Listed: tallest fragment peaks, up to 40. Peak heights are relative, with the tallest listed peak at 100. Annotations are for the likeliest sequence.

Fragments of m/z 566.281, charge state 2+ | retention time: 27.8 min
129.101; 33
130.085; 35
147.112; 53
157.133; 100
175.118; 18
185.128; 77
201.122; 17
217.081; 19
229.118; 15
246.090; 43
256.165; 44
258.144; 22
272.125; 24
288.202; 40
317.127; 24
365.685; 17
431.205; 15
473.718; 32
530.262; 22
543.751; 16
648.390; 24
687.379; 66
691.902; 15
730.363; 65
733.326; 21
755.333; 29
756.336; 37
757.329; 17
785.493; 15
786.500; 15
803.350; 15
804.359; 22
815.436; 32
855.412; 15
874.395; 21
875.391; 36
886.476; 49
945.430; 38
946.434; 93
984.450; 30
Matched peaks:
y1	175.12
y2	288.20
y6	687.38
y7	815.44
y8	886.48
b2	246.09
b3	317.13
Candidate sequences:
1. MNAQGNLDLR, 99%
Mods: none | Chemical formula: C45H78N16O16S | Bonds covered: 5 of 9 | Residues the ladder does not order: M1-N2, G5-D8

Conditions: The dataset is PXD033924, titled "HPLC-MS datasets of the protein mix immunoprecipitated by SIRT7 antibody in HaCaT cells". The sample comes from Homo sapiens. Conditions of this sample: strain: HaCaT; material: keratinocyte cell lysate; medium: DMEM with 10% fetal bovine serum. The protease here was trypsin. The measurements used Orbitrap Fusion as the mass spectrometer and HCD for fragmentation.